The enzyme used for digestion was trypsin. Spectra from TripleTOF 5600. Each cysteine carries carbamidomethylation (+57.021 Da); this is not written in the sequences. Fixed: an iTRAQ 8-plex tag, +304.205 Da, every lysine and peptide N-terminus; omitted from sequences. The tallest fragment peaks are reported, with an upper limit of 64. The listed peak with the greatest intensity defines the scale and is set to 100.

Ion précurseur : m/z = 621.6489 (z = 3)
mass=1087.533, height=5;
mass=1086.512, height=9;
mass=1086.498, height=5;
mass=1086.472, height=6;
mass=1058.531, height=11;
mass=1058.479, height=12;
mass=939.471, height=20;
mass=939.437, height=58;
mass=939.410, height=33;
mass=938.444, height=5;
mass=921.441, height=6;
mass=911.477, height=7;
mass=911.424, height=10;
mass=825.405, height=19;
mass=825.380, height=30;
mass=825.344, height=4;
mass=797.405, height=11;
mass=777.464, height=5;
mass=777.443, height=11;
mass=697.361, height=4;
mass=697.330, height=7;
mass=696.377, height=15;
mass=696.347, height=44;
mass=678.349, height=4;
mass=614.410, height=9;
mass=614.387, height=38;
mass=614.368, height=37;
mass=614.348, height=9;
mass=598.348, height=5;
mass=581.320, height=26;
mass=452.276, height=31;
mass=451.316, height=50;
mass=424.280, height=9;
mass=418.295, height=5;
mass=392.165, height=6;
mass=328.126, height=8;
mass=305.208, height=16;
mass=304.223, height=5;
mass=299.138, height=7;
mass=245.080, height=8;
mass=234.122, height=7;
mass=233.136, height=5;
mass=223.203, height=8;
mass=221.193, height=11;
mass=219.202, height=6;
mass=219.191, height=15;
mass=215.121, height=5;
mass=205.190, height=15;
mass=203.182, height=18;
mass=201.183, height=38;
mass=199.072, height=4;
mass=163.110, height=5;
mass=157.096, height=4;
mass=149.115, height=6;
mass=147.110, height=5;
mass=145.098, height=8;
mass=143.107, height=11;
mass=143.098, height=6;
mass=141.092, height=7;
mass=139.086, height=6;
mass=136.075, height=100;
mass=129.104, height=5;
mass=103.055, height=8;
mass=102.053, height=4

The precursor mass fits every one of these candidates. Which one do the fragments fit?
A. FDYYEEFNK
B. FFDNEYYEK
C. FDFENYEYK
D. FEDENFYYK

D - FEDENFYYK. b and y ion matches: 2 for A, 2 for B, 3 for C and 8 for D.

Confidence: high, 99%
Peak assignments: 102.05: imm E, 136.08: imm Y, 424.28: a1, 451.32: y1, 452.28: b1, 581.32: b2, 614.39: y2, 696.35: b3, 697.33: y8-H2O(2+), 777.44: y3, 939.44: b5, 1086.50: b6